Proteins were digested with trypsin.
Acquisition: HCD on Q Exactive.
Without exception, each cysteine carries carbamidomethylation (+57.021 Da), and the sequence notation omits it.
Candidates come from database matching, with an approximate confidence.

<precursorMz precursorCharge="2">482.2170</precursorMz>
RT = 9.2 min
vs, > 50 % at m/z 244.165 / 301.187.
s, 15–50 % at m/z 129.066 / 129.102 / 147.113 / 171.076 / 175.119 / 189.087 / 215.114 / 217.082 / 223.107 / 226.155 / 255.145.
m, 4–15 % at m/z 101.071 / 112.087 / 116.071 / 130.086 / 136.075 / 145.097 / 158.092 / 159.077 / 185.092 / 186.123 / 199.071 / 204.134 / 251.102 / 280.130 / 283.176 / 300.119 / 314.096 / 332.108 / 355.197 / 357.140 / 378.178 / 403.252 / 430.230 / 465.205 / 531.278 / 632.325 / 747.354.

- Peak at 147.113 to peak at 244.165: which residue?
  Gap of 97.052 observed, consistent with residue mass 97.053 for proline (P).

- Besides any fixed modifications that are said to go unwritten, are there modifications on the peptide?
  The answer is no.

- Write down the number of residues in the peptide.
  Number of residues: 9.

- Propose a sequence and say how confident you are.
  1) TDDTTGEPK	0.99

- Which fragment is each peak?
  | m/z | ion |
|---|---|
| 147.113 | y1 |
| 244.165 | y2 |
| 430.230 | y4 |
| 531.278 | y5 |
| 632.325 | y6 |
| 747.354 | y7 |
| 217.082 | b2 |
| 332.108 | b3 |
| 129.102 | y1-H2O |
| 130.086 | y1-NH3 |
| 226.155 | y2-H2O |
| 355.197 | y3-H2O |
| 199.071 | b2-H2O |
| 314.096 | b3-H2O |
| 189.087 | a2 |
| 159.077 | int(TG) |

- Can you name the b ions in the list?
  b2 and b3.

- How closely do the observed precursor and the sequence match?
  Error +0.2 ppm vs. calculated m/z 482.2169.

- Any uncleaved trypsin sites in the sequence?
  None present.